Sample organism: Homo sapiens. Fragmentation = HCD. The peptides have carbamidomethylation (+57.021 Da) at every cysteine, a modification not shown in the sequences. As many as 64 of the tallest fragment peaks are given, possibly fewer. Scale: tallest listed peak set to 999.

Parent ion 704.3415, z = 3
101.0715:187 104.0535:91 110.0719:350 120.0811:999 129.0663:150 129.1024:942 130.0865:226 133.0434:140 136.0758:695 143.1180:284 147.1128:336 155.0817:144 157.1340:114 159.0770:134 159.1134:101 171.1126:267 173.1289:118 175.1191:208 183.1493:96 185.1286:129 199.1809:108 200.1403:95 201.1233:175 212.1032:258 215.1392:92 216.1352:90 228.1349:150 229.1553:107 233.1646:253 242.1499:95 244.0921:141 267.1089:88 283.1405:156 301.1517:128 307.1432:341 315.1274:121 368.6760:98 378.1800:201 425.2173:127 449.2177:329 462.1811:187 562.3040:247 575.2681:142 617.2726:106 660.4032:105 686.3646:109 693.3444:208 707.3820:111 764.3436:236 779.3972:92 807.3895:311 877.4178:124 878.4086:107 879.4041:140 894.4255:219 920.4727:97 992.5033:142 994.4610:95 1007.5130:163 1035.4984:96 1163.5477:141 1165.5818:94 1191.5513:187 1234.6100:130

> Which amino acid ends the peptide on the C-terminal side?
Lysine [K].

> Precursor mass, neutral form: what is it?
Taking the proton mass 1.00728 off the m/z and then multiplying by 3 gives 2110.003 Da.

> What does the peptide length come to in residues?
Residue count: 20.

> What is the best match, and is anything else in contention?
SSKPGCFIAGADINMLAACK
Confidence in the match: very high, 99%
Competing matches: n/a

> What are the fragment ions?
104.0535  M immonium
120.0811  F immonium
129.1024  y1-18
130.0865  y1-17
133.0434  C(cam) immonium
147.1128  y1
242.1499  int(IAG)
244.0921  int(GAD)
307.1432  y2
378.1800  y3
449.2177  y4
462.1811  int(PGCF)
562.3040  y5
575.2681  int(PGCFI)
617.2726  b6
693.3444  y6
764.3436  b7
807.3895  y7
877.4178  b8
894.4255  b18-17(2+)
920.4727  y8
1035.4984  y9
1163.5477  y11
1191.5513  b12
1234.6100  y12

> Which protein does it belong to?
Trifunctional enzyme subunit alpha, mitochondrial (HADHA, P40939), residues 92 to 111.

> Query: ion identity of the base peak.
m/z 120.0811 is F immonium: the immonium ion of phenylalanine.